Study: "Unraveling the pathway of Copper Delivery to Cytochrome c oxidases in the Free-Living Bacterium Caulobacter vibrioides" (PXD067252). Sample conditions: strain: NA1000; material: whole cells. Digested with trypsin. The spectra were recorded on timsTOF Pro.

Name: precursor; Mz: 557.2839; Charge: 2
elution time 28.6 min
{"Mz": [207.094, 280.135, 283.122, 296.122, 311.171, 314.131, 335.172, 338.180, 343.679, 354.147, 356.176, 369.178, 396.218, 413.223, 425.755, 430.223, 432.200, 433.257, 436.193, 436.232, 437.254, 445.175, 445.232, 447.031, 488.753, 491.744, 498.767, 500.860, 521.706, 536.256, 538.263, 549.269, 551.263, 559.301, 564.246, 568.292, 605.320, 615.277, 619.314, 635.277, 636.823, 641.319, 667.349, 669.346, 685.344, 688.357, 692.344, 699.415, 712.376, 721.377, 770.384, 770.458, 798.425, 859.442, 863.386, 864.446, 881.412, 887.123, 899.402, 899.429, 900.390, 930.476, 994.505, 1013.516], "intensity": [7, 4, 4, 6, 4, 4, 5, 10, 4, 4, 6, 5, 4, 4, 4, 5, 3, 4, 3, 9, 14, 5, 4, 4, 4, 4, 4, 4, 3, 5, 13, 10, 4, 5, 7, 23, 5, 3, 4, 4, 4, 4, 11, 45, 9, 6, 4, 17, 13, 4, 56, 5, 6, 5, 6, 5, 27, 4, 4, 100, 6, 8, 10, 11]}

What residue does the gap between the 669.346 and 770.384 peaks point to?
The gap equals 101.038 and corresponds to threonine (T), which has a residue mass of 101.048.

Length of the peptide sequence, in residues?
It contains 9 residues.

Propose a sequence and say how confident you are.
TLETTMVYR
Estimated confidence: 99%

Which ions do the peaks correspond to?
338.180 is y2; 437.254 is y3; 568.292 is y4; 669.346 is y5; 335.172 is y5(2+); 770.384 is y6; 899.429 is y7; 445.232 is b4; 551.263 is y4-NH3; 881.412 is y7-H2O; 994.505 is y8-H2O

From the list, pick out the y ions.
y2, y3, y4, y5, y6 and y7.

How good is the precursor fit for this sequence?
Referenced to the computed m/z of 557.2841, the error is -0.3 ppm.

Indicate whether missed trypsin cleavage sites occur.
Zero.